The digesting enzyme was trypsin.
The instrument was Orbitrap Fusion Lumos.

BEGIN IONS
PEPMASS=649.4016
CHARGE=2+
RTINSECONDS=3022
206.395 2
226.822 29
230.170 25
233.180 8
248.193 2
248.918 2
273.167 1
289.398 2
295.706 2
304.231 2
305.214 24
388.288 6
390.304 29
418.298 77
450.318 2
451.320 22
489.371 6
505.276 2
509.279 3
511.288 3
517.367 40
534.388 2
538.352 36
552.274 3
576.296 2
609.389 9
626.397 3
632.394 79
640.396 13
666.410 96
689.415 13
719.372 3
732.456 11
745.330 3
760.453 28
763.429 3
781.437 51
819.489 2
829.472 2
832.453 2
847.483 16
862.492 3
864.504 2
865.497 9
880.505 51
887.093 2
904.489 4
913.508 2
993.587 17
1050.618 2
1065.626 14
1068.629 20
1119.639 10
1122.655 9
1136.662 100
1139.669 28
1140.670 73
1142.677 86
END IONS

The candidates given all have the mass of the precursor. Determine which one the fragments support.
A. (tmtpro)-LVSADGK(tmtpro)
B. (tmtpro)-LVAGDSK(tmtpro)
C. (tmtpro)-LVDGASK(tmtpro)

(tmtpro)-LVDGASK(tmtpro), labeled C. How many b and y ions does each candidate match? 6 for A, 8 for B and 12 for C.

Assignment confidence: 0.99
Marked peaks: 451.320 y1; 538.352 y2; 609.389 y3; 666.410 y4; 781.437 y5; 880.505 y6; 418.298 b1; 517.367 b2; 632.394 b3; 689.415 b4; 760.453 b5; 847.483 b6; 763.429 y5-H2O; 862.492 y6-H2O; 829.472 b6-H2O; 390.304 a1; 489.371 a2; 732.456 a5; 819.489 a6; 640.396 p-H2O 2+; 305.214 cleaved tag